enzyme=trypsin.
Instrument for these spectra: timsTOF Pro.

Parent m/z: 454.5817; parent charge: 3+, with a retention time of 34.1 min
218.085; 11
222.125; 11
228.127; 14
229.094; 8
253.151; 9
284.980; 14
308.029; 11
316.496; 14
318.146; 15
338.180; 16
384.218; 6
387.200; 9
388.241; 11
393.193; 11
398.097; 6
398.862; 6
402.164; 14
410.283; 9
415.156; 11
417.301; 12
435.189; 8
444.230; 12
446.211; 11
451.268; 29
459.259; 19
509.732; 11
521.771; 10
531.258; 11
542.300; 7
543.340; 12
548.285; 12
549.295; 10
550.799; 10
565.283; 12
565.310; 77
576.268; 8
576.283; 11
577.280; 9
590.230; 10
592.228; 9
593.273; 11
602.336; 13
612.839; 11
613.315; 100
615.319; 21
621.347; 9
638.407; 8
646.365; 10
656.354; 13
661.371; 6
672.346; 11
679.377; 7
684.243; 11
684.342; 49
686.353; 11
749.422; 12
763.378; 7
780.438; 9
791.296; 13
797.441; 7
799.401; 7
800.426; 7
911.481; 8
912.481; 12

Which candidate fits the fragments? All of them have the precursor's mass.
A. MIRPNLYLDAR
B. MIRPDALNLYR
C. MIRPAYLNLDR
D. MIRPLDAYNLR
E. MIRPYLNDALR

B
Count of matched b and y ions: 0 for A, 8 for B, 0 for C, 2 for D and 0 for E.

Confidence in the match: near certain
Interpreted peaks:
mz,ion
613.315,b5
565.310,y4
684.342,b6
451.268,y3
338.180,y2
656.354,a6
749.422,y6
548.285,y4-NH3
550.799,y9-NH3^2
911.481,b8
797.441,b7
661.371,y5-NH3